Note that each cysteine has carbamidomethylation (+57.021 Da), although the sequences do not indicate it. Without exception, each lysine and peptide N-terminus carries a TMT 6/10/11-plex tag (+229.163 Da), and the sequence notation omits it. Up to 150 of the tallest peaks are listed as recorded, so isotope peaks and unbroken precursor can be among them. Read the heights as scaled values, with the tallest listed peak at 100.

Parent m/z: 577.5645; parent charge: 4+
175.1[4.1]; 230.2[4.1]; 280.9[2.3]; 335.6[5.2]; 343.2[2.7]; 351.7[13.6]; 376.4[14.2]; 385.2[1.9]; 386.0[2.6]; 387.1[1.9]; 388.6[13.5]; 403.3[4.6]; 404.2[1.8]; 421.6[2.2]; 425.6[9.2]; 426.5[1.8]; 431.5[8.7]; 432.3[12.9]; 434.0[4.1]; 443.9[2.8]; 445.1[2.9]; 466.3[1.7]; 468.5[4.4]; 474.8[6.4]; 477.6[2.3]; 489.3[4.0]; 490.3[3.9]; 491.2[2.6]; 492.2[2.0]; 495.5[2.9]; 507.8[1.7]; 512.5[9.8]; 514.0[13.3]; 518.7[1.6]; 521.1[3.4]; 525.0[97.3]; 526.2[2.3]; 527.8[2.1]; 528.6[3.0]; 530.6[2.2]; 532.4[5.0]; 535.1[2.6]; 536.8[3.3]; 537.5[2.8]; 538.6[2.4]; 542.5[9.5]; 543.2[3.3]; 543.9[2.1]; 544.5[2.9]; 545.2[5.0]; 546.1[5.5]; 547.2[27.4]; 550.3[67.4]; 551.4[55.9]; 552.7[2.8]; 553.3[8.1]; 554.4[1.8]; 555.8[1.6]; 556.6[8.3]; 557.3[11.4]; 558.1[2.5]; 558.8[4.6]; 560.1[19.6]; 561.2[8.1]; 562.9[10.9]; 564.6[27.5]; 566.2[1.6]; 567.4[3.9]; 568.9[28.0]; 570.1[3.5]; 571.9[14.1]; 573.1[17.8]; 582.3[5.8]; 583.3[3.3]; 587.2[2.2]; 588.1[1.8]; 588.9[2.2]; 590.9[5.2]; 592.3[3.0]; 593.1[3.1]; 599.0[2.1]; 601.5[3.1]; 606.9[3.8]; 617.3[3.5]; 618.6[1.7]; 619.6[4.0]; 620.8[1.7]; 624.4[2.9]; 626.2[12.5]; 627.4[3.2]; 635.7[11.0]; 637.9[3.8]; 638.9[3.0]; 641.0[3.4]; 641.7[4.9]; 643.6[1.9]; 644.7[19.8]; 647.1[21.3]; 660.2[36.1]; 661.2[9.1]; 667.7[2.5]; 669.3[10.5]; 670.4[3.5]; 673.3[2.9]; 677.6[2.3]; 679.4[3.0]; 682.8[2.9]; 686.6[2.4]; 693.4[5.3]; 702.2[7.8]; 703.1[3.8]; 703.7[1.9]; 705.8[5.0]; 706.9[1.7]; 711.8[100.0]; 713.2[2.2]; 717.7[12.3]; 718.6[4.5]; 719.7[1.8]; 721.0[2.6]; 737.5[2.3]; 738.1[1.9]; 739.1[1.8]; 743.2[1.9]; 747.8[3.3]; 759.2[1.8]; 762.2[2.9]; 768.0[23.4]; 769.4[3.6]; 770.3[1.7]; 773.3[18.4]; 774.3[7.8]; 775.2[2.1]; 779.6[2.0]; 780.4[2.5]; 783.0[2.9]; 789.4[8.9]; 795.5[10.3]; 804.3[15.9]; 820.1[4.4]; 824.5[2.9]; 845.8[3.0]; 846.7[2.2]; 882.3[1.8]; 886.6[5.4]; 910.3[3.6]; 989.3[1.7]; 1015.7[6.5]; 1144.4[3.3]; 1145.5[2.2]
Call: SDIDLLEEHKHELDR
ID confidence: very strong, 99%
Mods: only the fixed ones
Chemical formula: C94[13C]8H165N25[15N]2O33
Precursor error: +0.7 ppm
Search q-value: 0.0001
Taxon: Mus musculus
Precursor neutral mass: 2306.229 Da
Labelled peaks: y1 = 175.1; y3 = 403.3; y5 = 669.3; y7^3 = 388.6; y8^2 = 647.1; y10^2 = 768.0; y10^3 = 512.5; y11^3 = 550.3; y13^3 = 626.2; b2 = 432.3; b3 = 545.2; b4 = 660.2; b5 = 773.3; b6 = 886.6; b8 = 1144.4; b10^3 = 547.2; b12^3 = 635.7; y6^2 or y4-18 = 514.0; y9^2 or b14^3 = 711.8; b4 isotope = 661.2; y5 isotope = 670.4; b5 isotope = 774.3; b8 isotope = 1145.5

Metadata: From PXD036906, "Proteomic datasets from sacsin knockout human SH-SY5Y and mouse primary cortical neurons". The biological source of the sample is Mus musculus. Proteolysis was carried out with trypsin. The technique used to fragment the peptides was CID. Fragment m/z values are accurate only to about 0.5.